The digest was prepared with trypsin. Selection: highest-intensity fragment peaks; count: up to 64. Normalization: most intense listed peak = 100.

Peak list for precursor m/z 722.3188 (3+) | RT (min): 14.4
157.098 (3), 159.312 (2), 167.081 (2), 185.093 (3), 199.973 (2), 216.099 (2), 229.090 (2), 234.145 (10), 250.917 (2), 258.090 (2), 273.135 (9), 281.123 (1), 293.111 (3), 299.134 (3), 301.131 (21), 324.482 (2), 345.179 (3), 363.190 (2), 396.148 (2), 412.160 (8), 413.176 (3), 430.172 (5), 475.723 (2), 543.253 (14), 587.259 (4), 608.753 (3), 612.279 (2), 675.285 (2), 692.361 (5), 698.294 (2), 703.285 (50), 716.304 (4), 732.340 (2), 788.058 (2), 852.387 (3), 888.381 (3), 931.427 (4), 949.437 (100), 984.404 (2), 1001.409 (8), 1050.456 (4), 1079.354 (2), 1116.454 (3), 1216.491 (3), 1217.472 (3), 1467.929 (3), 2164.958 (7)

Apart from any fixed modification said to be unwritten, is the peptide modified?
Yes, this peptide carries carbamidomethylation on C5 and carbamidomethylation on C12.

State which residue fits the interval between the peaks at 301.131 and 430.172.
gap=129.041; residue=glutamate (E); residue mass=129.043

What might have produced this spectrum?
HYELC(cam)PSNNTPC(cam)SNKESK
Probability correct: 99%

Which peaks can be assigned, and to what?
949.437,y8
703.285,b5
301.131,b2
543.253,b4
234.145,y2
273.135,a2
412.160,b3-H2O
1001.409,b8
692.361,y6
430.172,b3
931.427,y8-H2O
716.304,p-H2O^3
587.259,internal-PC(cam)SNK
345.179,y3-H2O
413.176,internal-PSNN
852.387,y7
608.753,b10^2
299.134,internal-PSN
1216.491,b10
157.098,internal-PS-CO
293.111,internal-YE
185.093,internal-PS
258.090,internal-C(cam)P
984.404,b8-NH3
363.190,y3
216.099,internal-NT
167.081,internal-PS-H2O
281.123,internal-PSN-H2O

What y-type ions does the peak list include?
y2, y3, y6, y7 and y8.

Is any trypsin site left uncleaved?
Missed cleavages: 1; C-terminal to K15.

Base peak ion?
For m/z 949.437, the assignment is y8: the last 8 residues (PCSNKESK), charge 1+.

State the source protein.
Uncharacterized protein (SMACR_05495, A0A8S8ZTU5), residues 167 to 184.